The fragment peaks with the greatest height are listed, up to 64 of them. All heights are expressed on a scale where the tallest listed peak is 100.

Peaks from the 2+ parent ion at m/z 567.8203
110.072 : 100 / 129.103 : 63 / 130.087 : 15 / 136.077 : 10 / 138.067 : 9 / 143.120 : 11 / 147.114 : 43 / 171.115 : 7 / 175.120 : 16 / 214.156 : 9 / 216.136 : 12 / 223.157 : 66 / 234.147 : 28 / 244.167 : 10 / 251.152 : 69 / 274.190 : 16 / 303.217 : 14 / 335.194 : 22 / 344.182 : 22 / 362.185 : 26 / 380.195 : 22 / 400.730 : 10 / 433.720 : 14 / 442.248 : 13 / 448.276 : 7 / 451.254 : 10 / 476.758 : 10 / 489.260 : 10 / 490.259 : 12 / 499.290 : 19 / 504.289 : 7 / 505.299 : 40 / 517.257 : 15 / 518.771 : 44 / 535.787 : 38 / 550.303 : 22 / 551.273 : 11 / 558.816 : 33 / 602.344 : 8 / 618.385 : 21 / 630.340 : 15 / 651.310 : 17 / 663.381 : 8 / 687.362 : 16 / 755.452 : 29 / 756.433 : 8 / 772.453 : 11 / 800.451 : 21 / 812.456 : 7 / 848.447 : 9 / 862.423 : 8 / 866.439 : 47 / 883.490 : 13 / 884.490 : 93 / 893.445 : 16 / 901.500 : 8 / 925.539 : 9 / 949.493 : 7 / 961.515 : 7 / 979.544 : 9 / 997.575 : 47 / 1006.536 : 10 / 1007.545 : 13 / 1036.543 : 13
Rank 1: HLEHIGLTSK - 0.99
Calculated mass: 1133.6193 Da | Bond coverage: 9 of 9 | Protein match: ATPase AAA-type core domain-containing protein (C3Y92_03170, A0A4P6HIR0) | Observed mass: 1133.626 Da
Annotation:
110.072 : 100 (immonium H) / 129.103 : 63 (y1-H2O) / 130.087 : 15 (y1-NH3) / 136.077 : 10 (n/a) / 138.067 : 9 (n/a) / 143.120 : 11 (internal-IG-CO) / 147.114 : 43 (y1) / 171.115 : 7 (internal-IG) / 175.120 : 16 (n/a) / 214.156 : 9 (n/a) / 216.136 : 12 (y2-H2O) / 223.157 : 66 (a2) / 234.147 : 28 (y2) / 244.167 : 10 (n/a) / 251.152 : 69 (b2) / 274.190 : 16 (n/a) / 303.217 : 14 (n/a) / 335.194 : 22 (y3) / 344.182 : 22 (b6++) / 362.185 : 26 (b3-H2O) / 380.195 : 22 (b3) / 400.730 : 10 (b7++) / 433.720 : 14 (n/a) / 442.248 : 13 (b8-H2O++) / 448.276 : 7 (y4) / 451.254 : 10 (b8++) / 476.758 : 10 (n/a) / 489.260 : 10 (a4) / 490.259 : 12 (n/a) / 499.290 : 19 (y9++) / 504.289 : 7 (n/a) / 505.299 : 40 (y5) / 517.257 : 15 (b4) / 518.771 : 44 (n/a) / 535.787 : 38 (n/a) / 550.303 : 22 (n/a) / 551.273 : 11 (n/a) / 558.816 : 33 (prec-H2O++) / 602.344 : 8 (a5) / 618.385 : 21 (y6) / 630.340 : 15 (b5) / 651.310 : 17 (n/a) / 663.381 : 8 (n/a) / 687.362 : 16 (b6) / 755.452 : 29 (y7) / 756.433 : 8 (n/a) / 772.453 : 11 (a7) / 800.451 : 21 (b7) / 812.456 : 7 (n/a) / 848.447 : 9 (n/a) / 862.423 : 8 (n/a) / 866.439 : 47 (n/a) / 883.490 : 13 (b8-H2O) / 884.490 : 93 (y8) / 893.445 : 16 (n/a) / 901.500 : 8 (b8) / 925.539 : 9 (n/a) / 949.493 : 7 (n/a) / 961.515 : 7 (n/a) / 979.544 : 9 (y9-H2O) / 997.575 : 47 (y9) / 1006.536 : 10 (n/a) / 1007.545 : 13 (n/a) / 1036.543 : 13 (n/a)

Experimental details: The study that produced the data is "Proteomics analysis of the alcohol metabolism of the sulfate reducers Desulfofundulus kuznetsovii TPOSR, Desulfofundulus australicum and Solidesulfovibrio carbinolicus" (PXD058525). Sample details: material: cells; genotype: wild type; treatment: electron donor: methanol; dose: 20 mM; medium: sulfate basal medium with cobalt and vitamin B12; time: mid-exponential phase. The proteins had been digested by trypsin. Data were collected with HCD fragmentation on Orbitrap Exploris 480.